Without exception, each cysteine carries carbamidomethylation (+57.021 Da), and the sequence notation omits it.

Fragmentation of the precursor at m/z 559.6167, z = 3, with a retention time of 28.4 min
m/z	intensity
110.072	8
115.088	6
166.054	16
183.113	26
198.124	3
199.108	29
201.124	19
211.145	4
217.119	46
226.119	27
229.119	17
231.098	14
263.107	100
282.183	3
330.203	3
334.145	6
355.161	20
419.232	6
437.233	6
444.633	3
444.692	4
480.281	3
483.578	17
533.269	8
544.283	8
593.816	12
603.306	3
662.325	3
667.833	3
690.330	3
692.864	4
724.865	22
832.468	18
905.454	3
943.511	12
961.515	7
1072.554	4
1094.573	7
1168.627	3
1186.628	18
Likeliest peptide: IDPQEPTHSKPLAPM[+15.9949] (probable, 90%)
Molecular formula: C73H117N19O24S
Calculated mass: 1675.8240 Da
Mass error: +2.6 ppm
Explained intensity: 65%
Source protein: Fc receptor-like protein 3 (FCRL3, Q96P31)
Position in protein: 630-644
Protein's organism: Homo sapiens
Order taken from the database: I1-D2, P3-E5, P6-K10, P11-L12
Annotated peaks:
y1: 166.054
y2: 263.107
y3: 334.145
y5: 544.283
y10: 1094.573
y13²⁺: 724.865
y13³⁺: 483.578
b2: 229.119
y2-CH4SO: 199.108
y5-CH4SO: 480.281
y8-CH4SO: 832.468
y11-H2O²⁺: 603.306
y12-NH3²⁺: 667.833
y13-CH4SO²⁺: 692.864
a2: 201.124
internal PQ-CO: 198.124
internal PL: 211.145
internal PQ: 226.119
internal PLA: 282.183
internal PQE: 355.161
imm H: 110.072

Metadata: Organism of origin: Homo sapiens. Acquired with HCD fragmentation.